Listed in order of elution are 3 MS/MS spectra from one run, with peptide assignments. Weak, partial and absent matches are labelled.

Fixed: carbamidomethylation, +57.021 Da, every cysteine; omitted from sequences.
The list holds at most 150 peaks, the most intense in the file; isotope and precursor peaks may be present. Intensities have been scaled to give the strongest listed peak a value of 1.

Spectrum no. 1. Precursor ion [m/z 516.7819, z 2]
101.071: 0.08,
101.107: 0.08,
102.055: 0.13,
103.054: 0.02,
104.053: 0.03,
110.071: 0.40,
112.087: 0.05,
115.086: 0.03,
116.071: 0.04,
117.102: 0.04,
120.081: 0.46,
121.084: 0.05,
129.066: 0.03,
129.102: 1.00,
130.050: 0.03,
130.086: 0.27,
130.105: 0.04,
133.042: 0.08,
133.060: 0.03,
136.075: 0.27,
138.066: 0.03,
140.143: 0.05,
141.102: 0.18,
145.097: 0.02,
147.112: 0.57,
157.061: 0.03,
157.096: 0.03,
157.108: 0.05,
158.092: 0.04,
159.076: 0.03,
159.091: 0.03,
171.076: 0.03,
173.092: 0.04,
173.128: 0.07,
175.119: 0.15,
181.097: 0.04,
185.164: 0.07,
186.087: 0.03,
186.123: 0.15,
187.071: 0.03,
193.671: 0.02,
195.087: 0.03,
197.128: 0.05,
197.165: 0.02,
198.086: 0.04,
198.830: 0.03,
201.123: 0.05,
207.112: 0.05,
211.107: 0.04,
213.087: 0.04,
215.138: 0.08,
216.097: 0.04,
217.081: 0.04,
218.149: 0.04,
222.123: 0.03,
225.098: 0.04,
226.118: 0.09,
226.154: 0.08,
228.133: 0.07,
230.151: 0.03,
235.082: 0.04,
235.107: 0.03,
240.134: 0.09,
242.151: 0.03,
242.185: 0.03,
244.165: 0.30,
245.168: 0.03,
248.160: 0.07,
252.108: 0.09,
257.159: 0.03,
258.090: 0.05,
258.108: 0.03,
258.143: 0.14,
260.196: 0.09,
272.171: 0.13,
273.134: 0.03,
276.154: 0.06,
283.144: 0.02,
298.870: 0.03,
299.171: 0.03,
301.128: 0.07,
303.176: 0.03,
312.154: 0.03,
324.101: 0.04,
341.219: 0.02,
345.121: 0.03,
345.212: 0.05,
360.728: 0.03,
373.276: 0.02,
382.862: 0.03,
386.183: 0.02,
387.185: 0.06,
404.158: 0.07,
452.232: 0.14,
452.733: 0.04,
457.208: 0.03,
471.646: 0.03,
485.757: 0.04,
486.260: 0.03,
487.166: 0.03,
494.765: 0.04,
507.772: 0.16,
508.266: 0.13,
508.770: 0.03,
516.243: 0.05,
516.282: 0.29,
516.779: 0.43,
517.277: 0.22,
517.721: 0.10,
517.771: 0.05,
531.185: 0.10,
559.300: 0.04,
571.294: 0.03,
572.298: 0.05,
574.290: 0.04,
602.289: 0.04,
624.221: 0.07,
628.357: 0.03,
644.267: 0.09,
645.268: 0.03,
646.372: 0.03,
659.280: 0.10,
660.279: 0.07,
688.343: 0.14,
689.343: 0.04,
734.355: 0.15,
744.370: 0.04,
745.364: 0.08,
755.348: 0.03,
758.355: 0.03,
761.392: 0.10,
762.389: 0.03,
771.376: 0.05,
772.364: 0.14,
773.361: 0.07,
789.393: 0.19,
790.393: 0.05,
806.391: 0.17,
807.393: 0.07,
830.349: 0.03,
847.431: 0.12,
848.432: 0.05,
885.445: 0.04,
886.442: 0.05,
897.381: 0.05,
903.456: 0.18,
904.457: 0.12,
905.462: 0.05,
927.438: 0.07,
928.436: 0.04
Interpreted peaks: 147.112 [y(1) +K] | 260.196 [y(2) +L] | 373.276 [y(3) +I] | 646.372 [y(6) +SGE] | 903.456 [y(8) +PC] | 452.232 [y(8)++] | 226.154 [b(2) +KP] | 386.183 [b(3) +C] | 659.280 [b(6) +SGE] | 772.364 [b(7) +I] | 885.445 [b(8) +L] | 129.102 [y(1)-H2O] | 130.086 [y(1)-NH3] | 242.185 [y(2)-H2O] | 101.107 [a(1)] | 744.370 [a(7)] | 507.772 [precursor-NH3++] | 516.282 [precursor++] | 345.121 [PCS internal] | 387.185 [SGEI internal] | 531.185 [PCSGE internal] | 644.267 [PCSGEI internal] | 102.055 [immonium E] | 133.042 [immonium C(cam)] | 130.105 [y(1)-H2O M+1] | 452.733 [y(8)++ M+1] | 516.779 [precursor++ M+1] | 517.277 [precursor++ M+2] | 645.268 [PCSGEI internal M+1] | 660.279 [b(6) M+1] | 773.361 [b(7) M+1] | 886.442 [b(8) M+1] | 904.457 [y(8) M+1] | 905.462 [y(8) M+2]
Top hit: KPCSGEILK as its M+1 isotope (confidence 0.99)

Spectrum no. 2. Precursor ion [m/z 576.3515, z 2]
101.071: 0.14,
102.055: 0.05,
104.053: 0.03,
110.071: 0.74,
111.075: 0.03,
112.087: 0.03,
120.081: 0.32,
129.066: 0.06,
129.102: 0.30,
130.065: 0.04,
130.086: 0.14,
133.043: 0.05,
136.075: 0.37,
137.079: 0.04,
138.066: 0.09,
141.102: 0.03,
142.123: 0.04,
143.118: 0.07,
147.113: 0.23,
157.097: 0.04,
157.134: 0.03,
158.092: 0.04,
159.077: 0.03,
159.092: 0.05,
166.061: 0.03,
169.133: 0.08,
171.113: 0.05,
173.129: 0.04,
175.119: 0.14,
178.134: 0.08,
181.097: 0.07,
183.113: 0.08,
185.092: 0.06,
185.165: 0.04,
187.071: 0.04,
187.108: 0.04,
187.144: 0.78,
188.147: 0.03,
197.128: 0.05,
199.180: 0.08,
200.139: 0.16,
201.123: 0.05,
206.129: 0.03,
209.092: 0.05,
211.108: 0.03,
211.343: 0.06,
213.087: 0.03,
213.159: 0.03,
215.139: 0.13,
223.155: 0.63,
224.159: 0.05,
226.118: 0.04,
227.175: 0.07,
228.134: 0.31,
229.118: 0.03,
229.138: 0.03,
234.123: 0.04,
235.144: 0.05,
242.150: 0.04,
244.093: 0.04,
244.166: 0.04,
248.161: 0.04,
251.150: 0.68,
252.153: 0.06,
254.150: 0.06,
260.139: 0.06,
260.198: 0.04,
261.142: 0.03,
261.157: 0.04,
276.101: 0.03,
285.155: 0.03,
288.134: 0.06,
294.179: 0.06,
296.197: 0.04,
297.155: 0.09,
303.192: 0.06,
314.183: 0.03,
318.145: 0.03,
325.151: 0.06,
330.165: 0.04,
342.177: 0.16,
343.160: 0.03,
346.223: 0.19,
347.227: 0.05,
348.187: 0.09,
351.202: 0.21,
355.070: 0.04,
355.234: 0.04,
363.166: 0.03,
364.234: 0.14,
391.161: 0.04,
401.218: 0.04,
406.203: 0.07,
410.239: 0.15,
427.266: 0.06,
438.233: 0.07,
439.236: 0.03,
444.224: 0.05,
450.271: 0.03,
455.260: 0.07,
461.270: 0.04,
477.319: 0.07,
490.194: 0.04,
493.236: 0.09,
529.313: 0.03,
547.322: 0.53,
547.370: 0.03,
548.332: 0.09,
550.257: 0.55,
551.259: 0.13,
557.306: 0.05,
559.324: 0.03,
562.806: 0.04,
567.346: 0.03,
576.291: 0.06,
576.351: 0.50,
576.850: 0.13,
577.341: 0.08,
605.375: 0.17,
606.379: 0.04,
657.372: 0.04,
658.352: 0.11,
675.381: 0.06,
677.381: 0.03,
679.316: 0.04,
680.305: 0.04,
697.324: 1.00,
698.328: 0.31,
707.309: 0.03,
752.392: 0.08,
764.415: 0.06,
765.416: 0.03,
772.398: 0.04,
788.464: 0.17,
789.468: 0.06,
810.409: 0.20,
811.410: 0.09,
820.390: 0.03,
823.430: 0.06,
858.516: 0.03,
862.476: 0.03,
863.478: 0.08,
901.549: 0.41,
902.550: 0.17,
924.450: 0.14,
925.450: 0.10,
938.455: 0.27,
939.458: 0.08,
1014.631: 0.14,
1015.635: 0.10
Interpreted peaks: 147.113 [y(1) +K] | 294.179 [y(2) +F] | 351.202 [y(3) +G] | 450.271 [y(4) +V] | 547.322 [y(5) +P] | 675.381 [y(6) +Q] | 788.464 [y(7) +I] | 901.549 [y(8) +I] | 1014.631 [y(9) +L] | 251.150 [b(2) +HL] | 364.234 [b(3) +I] | 477.319 [b(4) +I] | 605.375 [b(5) +Q] | 303.192 [b(5)++] | 858.516 [b(8) +PVG] | 129.102 [y(1)-H2O] | 130.086 [y(1)-NH3] | 658.352 [y(6)-NH3] | 346.223 [b(3)-H2O] | 223.155 [a(2)] | 567.346 [precursor-H2O++] | 576.351 [precursor++] | 254.150 [PVG internal] | 355.234 [IIQ internal] | 401.218 [PVGF internal] | 101.071 [immonium Q] | 110.071 [immonium H] | 120.081 [immonium F] | 111.075 [immonium H M+1] | 224.159 [a(2) M+1] | 252.153 [b(2) M+1] | 347.227 [b(3)-H2O M+1] | 576.850 [precursor++ M+1] | 606.379 [b(5) M+1] | 789.468 [y(7) M+1] | 902.550 [y(8) M+1] | 1015.635 [y(9) M+1]
Top hit: HLIIQPVGFK (confidence 0.75); or none of these (confidence 0.25)

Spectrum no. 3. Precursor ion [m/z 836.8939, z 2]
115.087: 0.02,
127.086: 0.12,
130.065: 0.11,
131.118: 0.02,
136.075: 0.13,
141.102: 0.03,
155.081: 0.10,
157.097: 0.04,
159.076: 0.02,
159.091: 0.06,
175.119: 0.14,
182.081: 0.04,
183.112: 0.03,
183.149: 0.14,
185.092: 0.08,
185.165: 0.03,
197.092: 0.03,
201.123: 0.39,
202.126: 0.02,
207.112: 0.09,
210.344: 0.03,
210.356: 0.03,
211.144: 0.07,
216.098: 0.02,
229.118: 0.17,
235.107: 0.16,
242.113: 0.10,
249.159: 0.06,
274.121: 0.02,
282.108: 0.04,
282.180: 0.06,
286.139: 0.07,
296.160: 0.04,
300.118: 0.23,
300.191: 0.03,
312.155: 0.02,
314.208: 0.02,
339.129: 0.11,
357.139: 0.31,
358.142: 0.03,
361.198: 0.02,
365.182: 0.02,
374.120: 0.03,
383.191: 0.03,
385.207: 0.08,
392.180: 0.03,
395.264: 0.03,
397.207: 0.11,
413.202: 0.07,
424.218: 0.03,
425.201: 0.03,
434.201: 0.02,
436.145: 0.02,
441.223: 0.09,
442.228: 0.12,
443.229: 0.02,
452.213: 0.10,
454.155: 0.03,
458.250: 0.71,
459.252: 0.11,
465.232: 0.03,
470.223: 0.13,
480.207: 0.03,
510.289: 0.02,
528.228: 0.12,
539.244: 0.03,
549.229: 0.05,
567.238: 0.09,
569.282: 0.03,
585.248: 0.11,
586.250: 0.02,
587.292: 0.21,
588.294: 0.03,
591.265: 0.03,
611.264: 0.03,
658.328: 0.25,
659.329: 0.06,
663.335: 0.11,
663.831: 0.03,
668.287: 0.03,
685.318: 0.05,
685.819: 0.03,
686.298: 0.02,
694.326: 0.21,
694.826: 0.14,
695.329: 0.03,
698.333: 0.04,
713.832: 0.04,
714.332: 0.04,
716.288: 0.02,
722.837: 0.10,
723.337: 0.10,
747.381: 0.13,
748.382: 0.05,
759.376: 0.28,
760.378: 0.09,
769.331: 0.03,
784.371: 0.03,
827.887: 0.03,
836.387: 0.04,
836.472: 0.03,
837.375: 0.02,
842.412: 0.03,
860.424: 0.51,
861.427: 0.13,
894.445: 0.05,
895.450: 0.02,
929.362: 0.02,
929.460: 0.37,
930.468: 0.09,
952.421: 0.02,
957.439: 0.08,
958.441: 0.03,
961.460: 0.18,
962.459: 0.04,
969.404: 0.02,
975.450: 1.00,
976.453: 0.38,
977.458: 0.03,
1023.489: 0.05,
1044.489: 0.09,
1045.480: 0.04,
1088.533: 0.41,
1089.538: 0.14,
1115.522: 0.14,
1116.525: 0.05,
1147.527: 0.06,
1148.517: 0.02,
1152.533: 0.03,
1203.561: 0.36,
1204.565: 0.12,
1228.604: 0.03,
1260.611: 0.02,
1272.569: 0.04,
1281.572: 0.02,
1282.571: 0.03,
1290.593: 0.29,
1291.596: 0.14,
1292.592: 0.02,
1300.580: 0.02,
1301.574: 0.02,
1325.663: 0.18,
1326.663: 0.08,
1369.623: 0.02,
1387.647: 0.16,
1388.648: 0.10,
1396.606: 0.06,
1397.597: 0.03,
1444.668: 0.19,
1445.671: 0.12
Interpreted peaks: 175.119 [y(1) +R] | 361.198 [y(2) +W] | 458.250 [y(3) +P] | 587.292 [y(4) +E] | 658.328 [y(5) +A] | 759.376 [y(6) +T] | 860.424 [y(7) +T] | 975.450 [y(8) +D] | 1088.533 [y(9) +I] | 1203.561 [y(10) +D] | 1290.593 [y(11) +S] | 1387.647 [y(12) +P] | 694.326 [y(12)++] | 1444.668 [y(13) +G] | 722.837 [y(13)++] | 229.118 [b(2) +DL] | 286.139 [b(3) +G] | 383.191 [b(4) +P] | 470.223 [b(5) +S] | 585.248 [b(6) +D] | 698.333 [b(7) +I] | 441.223 [y(3)-NH3] | 569.282 [y(4)-H2O] | 842.412 [y(7)-H2O] | 957.439 [y(8)-H2O] | 1369.623 [y(12)-H2O] | 685.318 [y(12)-H2O++] | 713.832 [y(13)-H2O++] | 365.182 [b(4)-H2O] | 452.213 [b(5)-H2O] | 567.238 [b(6)-H2O] | 201.123 [a(2)] | 442.228 [a(5)] | 827.887 [precursor-H2O++] | 127.086 [GP-CO internal] | 155.081 [GP internal] | 157.097 [PS-CO internal] | 185.092 [PS internal] | 242.113 [GPS internal] | 282.108 [PSD-H2O internal] | 300.118 [PSD internal] | 357.139 [GPSD internal] | 413.202 [PSDI internal] | 528.228 [PSDID internal] | 159.091 [immonium W] | 202.126 [a(2) M+1] | 358.142 [GPSD internal M+1] | 443.229 [a(5) M+1] | 459.252 [y(3) M+1] | 586.250 [b(6) M+1] | 588.294 [y(4) M+1] | 659.329 [y(5) M+1] | 685.819 [y(12)-H2O++ M+1] | 694.826 [y(12)++ M+1] | 695.329 [y(12)++ M+2] | 714.332 [y(13)-H2O++ M+1] | 723.337 [y(13)++ M+1] | 760.378 [y(6) M+1] | 861.427 [y(7) M+1] | 958.441 [y(8)-H2O M+1] | 976.453 [y(8) M+1] | 977.458 [y(8) M+2] | 1089.538 [y(9) M+1] | 1204.565 [y(10) M+1] | 1291.596 [y(11) M+1] | 1292.592 [y(11) M+2] | 1388.648 [y(12) M+1] | 1445.671 [y(13) M+1]
Top hit: DLGPSDIDTTAEPWR (confidence 0.75); or none of these (confidence 0.25)

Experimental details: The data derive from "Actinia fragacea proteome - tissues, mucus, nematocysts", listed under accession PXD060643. In terms of species, the sample is from Actinia fragacea. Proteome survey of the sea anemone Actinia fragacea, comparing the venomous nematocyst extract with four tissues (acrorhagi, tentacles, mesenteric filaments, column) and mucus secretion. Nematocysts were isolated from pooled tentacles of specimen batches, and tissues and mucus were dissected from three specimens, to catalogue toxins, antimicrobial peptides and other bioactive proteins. Sample conditions: material: nematocysts; extract: SDT buffer protein extract, trypsin digest. Protein digestion was performed with trypsin. The measurements were made on Q Exactive HF.